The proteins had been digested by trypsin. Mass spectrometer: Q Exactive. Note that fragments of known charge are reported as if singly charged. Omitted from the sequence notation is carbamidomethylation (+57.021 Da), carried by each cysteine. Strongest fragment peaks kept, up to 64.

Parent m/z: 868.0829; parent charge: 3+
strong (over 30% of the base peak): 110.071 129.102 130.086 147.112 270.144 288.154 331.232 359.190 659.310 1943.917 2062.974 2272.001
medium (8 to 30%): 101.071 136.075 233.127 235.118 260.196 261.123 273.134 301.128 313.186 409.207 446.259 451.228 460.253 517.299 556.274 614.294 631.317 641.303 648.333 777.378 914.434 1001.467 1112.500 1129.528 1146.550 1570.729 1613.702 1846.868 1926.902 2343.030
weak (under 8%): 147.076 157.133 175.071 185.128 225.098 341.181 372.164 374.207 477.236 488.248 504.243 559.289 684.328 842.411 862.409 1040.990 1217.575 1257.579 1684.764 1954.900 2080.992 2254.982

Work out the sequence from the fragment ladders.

For precursor m/z 868.0829 and charge 3+: neutral mass 2601.227 Da.

y series, reading in from the C-terminus, initial value water plus a proton (19.018):
y1 147.112: +128.094 = K
y2 260.196: +113.084 = L/I
y3 331.232: +71.036 = A
y4 446.259: +115.027 = D
y5 517.299: +71.040 = A
y6 648.333: +131.034 = M
y7 777.378: +129.045 = E
y8 914.434: +137.056 = H
y9 1001.467: +87.033 = S
y10 1129.528: +128.061 = Q
y11 1257.579: +128.051 = Q
y ion 1570.729: +313.150 = an unassigned stretch
y ion 1846.868: +276.139 = maybe L/I + Y; order not shown
y ion 1943.917: +97.049 = P
y ion 2080.992: +137.075 = H
From the final y ion to the whole peptide (MH+): 521.24 = an unassigned stretch

b ions, from the N-terminus, starting at a proton (1.007):
b2 175.071: +174.064 = possibly S + S
b3 288.154: +113.083 = L/I
b4 359.190: +71.036 = A
b6 659.310: +300.120 = maybe H + Y, or N + W; order not shown
b ion 1146.550: +487.240 = an unassigned stretch
b ion 1217.575: +71.025 = A
b ion 1954.900: +737.325 = an unassigned stretch
b ion 2272.001: +317.101 = maybe M + W; order not shown
b ion 2343.030: +71.029 = A
Mass difference, last b ion to MH+ minus H2O: 241.19 = maybe K + L/I; order not shown

Given the precursor mass, the b ion at 359.190 and the y ion at 2080.992 break bonds that are 163.06 apart: Y
Given the precursor mass, the b ion at 1146.550 and the y ion at 1570.729 break bonds that are 114.04 apart: N
Given the precursor mass, the b ion at 1217.575 and the y ion at 1257.579 break bonds that are 128.09 apart: Q

Together the steps give [gap 174.064]LAYHP[gap 276.139]NAQQQSHEMADALK, with each open stretch written as its mass. Leu and Ile weigh the same, so both are written L.

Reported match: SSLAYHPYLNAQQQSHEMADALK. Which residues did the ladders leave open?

174.064: SS, 174.064 by calculation
276.139: YL, 276.147 by calculation
The peptide's calculated mass is 2601.228 Da.

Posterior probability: 0.99
Fragment ions: imm Q (101.071), imm H (110.071), y1-H2O (129.102), y1-NH3 (130.086), imm Y (136.075), a2 (147.076), y1 (147.112), internal LA-CO (157.133), b2 (175.071), internal LA (185.128), internal SH (225.098), internal PY-CO (233.127), internal HP (235.118), y2 (260.196), internal PY (261.123), b3-H2O (270.144), internal YH-CO (273.134), b3 (288.154), internal YH (301.128), y3 (331.232), b4-H2O (341.181), b4 (359.190), internal AYH (372.164), internal PYL (374.207), y4 (446.259), internal PYLN (488.248), b5-H2O (504.243), y5 (517.299), internal PYLNA (559.289), y6-NH3 (631.317), b6-H2O (641.303), y6 (648.333), b6 (659.310), y12-H2O(2+) (684.328), y7 (777.378), y15(2+) (842.411), precursor-NH3(3+) (862.409), y8 (914.434), y9 (1001.467), y18(2+) (1040.990), y10-NH3 (1112.500), y10 (1129.528), b10 (1146.550), b11 (1217.575), y11 (1257.579), y14 (1570.729), y16 (1846.868), y17-NH3 (1926.902), y17 (1943.917), b17 (1954.900), y18-H2O (2062.974), y18 (2080.992), b20-NH3 (2254.982), b20 (2272.001), b21 (2343.030)